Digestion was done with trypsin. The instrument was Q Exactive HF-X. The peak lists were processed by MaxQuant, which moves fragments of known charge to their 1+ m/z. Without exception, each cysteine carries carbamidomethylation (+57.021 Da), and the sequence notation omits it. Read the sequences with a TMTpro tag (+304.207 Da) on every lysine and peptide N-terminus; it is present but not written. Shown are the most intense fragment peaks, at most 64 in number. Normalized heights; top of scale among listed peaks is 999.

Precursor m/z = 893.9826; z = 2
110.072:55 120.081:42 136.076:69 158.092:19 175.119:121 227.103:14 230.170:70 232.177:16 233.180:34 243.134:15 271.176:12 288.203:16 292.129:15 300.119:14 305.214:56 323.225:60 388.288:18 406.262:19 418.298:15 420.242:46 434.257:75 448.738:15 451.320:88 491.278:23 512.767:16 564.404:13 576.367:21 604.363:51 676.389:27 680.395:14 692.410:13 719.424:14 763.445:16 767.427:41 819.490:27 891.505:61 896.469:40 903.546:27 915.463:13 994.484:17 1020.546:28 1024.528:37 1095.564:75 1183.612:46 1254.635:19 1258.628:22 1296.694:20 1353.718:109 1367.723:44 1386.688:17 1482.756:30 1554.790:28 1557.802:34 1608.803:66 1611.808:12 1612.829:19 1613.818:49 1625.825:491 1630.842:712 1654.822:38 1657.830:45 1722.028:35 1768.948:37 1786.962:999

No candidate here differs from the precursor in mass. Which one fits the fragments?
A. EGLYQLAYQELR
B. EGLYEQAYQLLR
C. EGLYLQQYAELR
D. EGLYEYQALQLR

B, namely EGLYEQAYQLLR.

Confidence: confident, 99%
What each peak is:
* 175.119 = y1
* 288.203 = y2
* 692.410 = y5
* 763.445 = y6
* 891.505 = y7
* 1020.546 = y8
* 1183.612 = y9
* 1296.694 = y10
* 1353.718 = y11
* 434.257 = b1
* 491.278 = b2
* 604.363 = b3
* 767.427 = b4
* 896.469 = b5
* 1024.528 = b6
* 1095.564 = b7
* 1258.628 = b8
* 1386.688 = b9
* 158.092 = y1-NH3
* 271.176 = y2-NH3
* 1482.756 = b10-NH3
* 406.262 = a1
* 576.367 = a3
* 1786.962 = prec
* 136.076 = imm Y
* 305.214 = whole tag